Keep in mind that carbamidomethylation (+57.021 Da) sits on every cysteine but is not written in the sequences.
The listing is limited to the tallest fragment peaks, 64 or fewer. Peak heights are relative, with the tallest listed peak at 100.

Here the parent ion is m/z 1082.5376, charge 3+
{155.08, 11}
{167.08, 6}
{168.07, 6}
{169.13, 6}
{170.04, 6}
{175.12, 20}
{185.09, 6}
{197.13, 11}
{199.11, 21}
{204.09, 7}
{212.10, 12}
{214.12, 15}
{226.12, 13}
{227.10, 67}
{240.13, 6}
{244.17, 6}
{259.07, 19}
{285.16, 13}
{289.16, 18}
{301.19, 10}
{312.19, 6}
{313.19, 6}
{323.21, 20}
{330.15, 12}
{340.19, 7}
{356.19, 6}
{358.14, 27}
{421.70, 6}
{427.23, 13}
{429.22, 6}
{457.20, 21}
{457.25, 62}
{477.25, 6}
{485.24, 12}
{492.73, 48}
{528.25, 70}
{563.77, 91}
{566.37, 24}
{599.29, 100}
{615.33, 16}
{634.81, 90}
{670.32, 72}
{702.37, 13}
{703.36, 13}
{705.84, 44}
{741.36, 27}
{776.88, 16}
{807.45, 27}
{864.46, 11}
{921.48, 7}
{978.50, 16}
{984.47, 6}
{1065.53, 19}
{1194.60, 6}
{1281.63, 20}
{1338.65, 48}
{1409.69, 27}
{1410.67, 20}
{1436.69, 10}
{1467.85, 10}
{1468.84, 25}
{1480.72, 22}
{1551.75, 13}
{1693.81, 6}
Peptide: [+42.0106]-M[+15.9949]DRPAAAAAAAAAAAAAAAAAAAGSESGGGPGPVPAGGR - secure, 99%
Calculated monoisotopic mass: 3244.5643 Da
Intensity explained: 72%
Bonds covered: 25 of 38
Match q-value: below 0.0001
Matched peaks:
175.12  y1
289.16  y3
457.25  y5
807.45  y9
864.46  y10
921.48  y11
978.50  y12
1065.53  y13
1194.60  y14
1281.63  y15
1338.65  y16
1409.69  y17
1480.72  y18
1551.75  y19
1693.81  y21
421.70  b8^2
457.20  b9^2
984.47  b10
492.73  b10^2
528.25  b11^2
563.77  b12^2
599.29  b13^2
634.81  b14^2
670.32  b15^2
1410.67  b16
705.84  b16^2
741.36  b17^2
776.88  b18^2
155.08  int GP
169.13  int PV-CO
197.13  int PV
212.10  int GGP
214.12  int AAA
226.12  int PAG
240.13  int PAA
285.16  int AAAA

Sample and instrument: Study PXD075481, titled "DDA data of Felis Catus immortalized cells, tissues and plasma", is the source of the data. Sample origin: Felis catus. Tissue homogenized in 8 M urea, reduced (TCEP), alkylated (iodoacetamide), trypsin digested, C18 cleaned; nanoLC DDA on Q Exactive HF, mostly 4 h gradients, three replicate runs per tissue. Recorded for this sample: material: brain tissue; health: healthy. Enzyme: trypsin. Recorded with HCD fragmentation (instrument: Q Exactive HF).